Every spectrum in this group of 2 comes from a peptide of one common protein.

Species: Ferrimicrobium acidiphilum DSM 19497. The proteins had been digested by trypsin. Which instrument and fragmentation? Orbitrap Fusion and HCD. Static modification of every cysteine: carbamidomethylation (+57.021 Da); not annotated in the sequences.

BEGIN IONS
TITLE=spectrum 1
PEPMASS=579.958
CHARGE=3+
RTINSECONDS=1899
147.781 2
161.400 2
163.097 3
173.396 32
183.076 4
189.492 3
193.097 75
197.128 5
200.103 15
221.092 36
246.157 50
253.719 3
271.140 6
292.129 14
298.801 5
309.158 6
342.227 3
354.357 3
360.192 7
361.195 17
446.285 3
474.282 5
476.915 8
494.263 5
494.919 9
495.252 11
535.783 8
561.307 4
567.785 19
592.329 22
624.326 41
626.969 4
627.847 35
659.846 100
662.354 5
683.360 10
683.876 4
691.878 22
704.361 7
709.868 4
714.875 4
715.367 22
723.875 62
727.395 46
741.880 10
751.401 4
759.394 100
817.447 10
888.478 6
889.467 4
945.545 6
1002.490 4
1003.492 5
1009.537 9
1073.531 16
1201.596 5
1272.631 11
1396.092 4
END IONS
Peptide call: GYAQAIM(+15.99)IELDRDAR
Probability correct: 99%
Annotation: 246.157 y2 +AR; 494.263 y8^2+; 567.785 y9^2+ +M(+15.99); 624.326 y10^2+ +I; 659.846 y11^2+ +A; 723.875 y12^2+ +Q; 759.394 y13^2+ +A; 221.092 b2 +GY; 292.129 b3 +A; 535.783 y9-64^2+; 592.329 y10-64^2+; 627.847 y11-64^2+; 691.878 y12-64^2+; 714.875 y12-18^2+; 715.367 y12-17^2+; 727.395 y13-64^2+; 193.097 a2; 200.103 int(AQ); 271.140 int(AQA)

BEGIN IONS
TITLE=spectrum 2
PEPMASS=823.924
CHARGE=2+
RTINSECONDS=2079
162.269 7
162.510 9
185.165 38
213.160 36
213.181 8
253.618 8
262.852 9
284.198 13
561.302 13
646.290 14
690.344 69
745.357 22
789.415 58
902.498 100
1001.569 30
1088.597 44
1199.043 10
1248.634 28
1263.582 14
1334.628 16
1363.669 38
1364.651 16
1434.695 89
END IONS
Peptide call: IVADCSVLVESEVAR
Probability correct: 99%
Annotation: 561.302 y5; 690.344 y6 +E; 789.415 y7 +V; 902.498 y8 +L; 1001.569 y9 +V; 1088.597 y10 +S; 1248.634 y11 +C; 1363.669 y12 +D; 1434.695 y13 +A; 213.160 b2 +IV; 284.198 b3 +A; 646.290 b6 +DCS; 745.357 b7 +V; 185.165 a2

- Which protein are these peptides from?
  ATP synthase subunit delta (atpD2, A0A0D8FWA4).

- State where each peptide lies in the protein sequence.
  GYAQAIMIELDRDAR (119-133), IVADCSVLVESEVAR (206-220).

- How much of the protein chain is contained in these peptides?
  Coverage 10% (30/288 residues).